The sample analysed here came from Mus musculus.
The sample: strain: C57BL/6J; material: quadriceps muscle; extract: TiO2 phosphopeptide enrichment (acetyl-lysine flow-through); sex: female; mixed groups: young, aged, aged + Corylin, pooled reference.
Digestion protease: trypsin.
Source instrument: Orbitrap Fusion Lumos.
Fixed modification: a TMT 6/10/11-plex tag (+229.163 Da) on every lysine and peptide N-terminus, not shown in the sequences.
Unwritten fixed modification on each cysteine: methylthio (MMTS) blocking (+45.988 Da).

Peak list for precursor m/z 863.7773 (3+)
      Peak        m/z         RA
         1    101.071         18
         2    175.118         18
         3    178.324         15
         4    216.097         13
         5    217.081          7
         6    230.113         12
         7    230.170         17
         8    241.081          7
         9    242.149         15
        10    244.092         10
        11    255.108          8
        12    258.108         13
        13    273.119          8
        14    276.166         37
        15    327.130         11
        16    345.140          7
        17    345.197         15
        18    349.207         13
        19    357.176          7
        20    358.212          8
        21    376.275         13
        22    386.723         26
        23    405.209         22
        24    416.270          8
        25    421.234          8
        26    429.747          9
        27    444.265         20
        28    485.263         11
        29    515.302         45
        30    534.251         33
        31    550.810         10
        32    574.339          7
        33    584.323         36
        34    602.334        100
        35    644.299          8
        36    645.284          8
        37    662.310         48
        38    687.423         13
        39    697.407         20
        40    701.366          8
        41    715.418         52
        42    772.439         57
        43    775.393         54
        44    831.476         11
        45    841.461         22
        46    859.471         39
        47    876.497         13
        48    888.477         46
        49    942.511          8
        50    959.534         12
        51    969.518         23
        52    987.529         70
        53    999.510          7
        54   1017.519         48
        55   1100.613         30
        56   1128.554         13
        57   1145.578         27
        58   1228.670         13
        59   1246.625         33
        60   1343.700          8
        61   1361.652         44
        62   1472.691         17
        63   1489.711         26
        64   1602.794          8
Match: DVASLGSQLQDTQELLQEETR
Est. probability: 99%
Modifications: only the fixed ones
Formula: C105[13C]4H182N29[15N]O42
Theoretical neutral mass: 2588.3132 Da
Mass error: -1.2 ppm
Explained intensity: 89%
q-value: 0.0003
From protein: Myosin-11 (Myh11, O08638)
Protein's organism: Mus musculus
Precursor neutral mass: 2588.310 Da
Fragment matches:
101.071,imm Q
175.118,y1
216.097,internal SQ
217.081,internal DT
230.113,internal TQ
230.170,tag ion
242.149,internal QL
244.092,internal QD
255.108,internal GSQ-H2O
258.108,internal QE
273.119,internal GSQ
276.166,y2
327.130,internal QDT-H2O
345.140,internal QDT
345.197,b1
357.176,internal LQD
405.209,y3
416.270,a2
444.265,b2
515.302,b3
534.251,y4
574.339,a4
584.323,b4-H2O
602.334,b4
644.299,y5-H2O
645.284,y5-NH3
662.310,y5
687.423,a5
697.407,b5-H2O
715.418,b5
772.439,b6
775.393,y6
831.476,a7
841.461,b7-H2O
859.471,b7
888.477,y7
959.534,a8
969.518,b8-H2O
987.529,b8
999.510,y8-H2O
1017.519,y8
1100.613,b9
1128.554,y9-NH3
1145.578,y9
1228.670,b10
1246.625,y10
1343.700,b11
1361.652,y11
1472.691,y12-NH3
1489.711,y12
1602.794,y13